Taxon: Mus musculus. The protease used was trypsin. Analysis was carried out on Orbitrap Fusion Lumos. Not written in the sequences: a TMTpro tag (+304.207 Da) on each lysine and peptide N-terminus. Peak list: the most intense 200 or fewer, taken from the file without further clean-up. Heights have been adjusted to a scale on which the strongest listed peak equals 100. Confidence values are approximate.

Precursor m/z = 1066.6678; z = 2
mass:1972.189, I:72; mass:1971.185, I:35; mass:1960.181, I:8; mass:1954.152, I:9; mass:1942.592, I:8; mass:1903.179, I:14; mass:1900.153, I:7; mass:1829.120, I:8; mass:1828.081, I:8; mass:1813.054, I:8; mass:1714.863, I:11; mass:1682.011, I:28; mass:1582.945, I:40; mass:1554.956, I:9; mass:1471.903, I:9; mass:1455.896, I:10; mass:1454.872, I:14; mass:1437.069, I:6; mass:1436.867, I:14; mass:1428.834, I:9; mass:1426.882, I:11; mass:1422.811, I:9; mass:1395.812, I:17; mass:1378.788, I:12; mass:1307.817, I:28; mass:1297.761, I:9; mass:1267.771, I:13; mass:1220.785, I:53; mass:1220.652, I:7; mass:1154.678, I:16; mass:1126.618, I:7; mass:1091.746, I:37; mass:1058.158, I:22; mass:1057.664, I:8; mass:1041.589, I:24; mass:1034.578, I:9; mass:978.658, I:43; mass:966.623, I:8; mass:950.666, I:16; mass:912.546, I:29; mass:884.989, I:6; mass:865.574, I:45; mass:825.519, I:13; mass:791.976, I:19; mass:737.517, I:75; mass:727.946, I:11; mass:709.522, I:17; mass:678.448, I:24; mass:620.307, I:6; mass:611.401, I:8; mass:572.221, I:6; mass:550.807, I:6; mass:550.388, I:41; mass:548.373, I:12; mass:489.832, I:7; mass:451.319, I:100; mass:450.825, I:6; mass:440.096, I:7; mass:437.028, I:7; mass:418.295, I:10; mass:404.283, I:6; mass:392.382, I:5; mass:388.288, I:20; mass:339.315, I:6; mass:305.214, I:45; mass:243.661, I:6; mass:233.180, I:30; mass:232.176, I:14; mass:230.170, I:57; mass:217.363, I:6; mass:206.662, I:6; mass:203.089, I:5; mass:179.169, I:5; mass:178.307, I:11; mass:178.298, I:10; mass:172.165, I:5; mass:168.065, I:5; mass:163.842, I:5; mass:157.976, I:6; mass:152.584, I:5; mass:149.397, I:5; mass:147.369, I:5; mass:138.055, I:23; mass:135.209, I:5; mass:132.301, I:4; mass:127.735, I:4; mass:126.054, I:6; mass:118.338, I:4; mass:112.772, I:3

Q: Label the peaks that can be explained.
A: 451.319 is y1, 550.388 is y2, 678.448 is y3, 825.519 is y4, 912.546 is y5, 1041.589 is y6, 1154.678 is y7, 1395.812 is y9, 737.517 is b1, 865.574 is b2, 978.658 is b3, 1091.746 is b4, 1220.785 is b5, 1307.817 is b6, 1454.872 is b7, 727.946 is b7(2+), 1582.945 is b8, 791.976 is b8(2+), 1682.011 is b9, 1378.788 is y9-NH3, 1436.867 is b7-H2O, 709.522 is a1, 950.666 is a3, 1426.882 is a7, 1554.956 is a8, 1057.664 is precursor-H2O(2+), 1058.158 is precursor-NH3(2+), 305.214 is tag ion

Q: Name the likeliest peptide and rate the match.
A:
* KQLLESFQVK, confident, 99%

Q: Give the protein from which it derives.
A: CD9 antigen (Cd9, P40240), residues 168 to 177.

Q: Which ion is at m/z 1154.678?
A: m/z: 1154.678 | Ion: y7 | Description: the last 7 residues (LESFQVK), charge 1+

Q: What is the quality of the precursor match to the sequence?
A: The m/z should be 1066.6666 in theory, so the error is +1.1 ppm.

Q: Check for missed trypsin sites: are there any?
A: 1, namely after K1.